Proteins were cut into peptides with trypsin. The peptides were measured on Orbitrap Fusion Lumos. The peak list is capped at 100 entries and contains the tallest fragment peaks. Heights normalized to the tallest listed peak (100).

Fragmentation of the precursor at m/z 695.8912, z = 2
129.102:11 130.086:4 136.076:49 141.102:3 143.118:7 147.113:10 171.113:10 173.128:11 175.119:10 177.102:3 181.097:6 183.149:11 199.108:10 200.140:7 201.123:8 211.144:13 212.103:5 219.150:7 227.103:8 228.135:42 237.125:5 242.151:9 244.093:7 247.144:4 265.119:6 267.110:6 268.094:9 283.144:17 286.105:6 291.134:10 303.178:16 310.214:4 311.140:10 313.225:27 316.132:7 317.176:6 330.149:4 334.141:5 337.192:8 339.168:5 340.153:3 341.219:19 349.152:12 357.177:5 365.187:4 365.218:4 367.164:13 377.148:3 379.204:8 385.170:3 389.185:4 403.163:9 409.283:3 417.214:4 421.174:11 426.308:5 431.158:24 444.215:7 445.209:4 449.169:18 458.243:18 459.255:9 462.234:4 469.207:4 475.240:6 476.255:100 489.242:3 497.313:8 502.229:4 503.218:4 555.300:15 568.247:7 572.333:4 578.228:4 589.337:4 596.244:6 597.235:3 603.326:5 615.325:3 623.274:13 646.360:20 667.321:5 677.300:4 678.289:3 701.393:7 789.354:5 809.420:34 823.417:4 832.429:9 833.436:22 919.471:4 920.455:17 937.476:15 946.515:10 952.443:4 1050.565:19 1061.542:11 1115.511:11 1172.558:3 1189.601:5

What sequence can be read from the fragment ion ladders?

Precursor (2+) at m/z 695.8912: neutral mass 1389.768 Da.

y series | from C-terminus | start H2O + H+ (19.018):
y1 147.113: +128.095 = K
y3 379.204: +232.091 = a mass that would fit M + T
y4 476.255: +97.051 = P
y5 589.337: +113.082 = L/I
y6 646.360: +57.023 = G
y7 809.420: +163.060 = Y
y8 937.476: +128.056 = Q
y9 1050.565: +113.089 = L/I
What is left from the last y ion to MH+: 340.21 = a stretch that the mass alone does not identify

b ions read from the N-terminal end; the starting point is a proton (1.007):
b2 171.113: +170.106 = a mass that would fit A + V, or G + L/I
b3 228.135: +57.022 = G
b4 341.219: +113.084 = L/I

These singly charged ions give only part of the sequence: {170.106}GLLQYGLP{232.091}K. L stands for leucine or isoleucine, which have the same mass.

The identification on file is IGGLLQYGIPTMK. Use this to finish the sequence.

170.106: IG, 170.106 by calculation
232.091: TM, 232.088 by calculation
The whole peptide comes to 1389.769 Da, against 1389.768 measured.

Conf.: 99%
Peak identities: 129.102 = y1-H2O | 130.086 = y1-NH3 | 136.076 = immonium Y | 143.118 = a2 | 147.113 = y1 | 171.113 = b2 | 200.140 = a3 | 228.135 = b3 | 313.225 = a4 | 330.149 = int. PTM | 341.219 = b4 | 349.152 = int. QYG | 379.204 = y3 | 458.243 = y4-H2O | 462.234 = int. LQYG | 476.255 = y4 | 589.337 = y5 | 646.360 = y6 | 809.420 = y7 | 919.471 = y8-H2O | 920.455 = y8-NH3 | 937.476 = y8 | 1050.565 = y9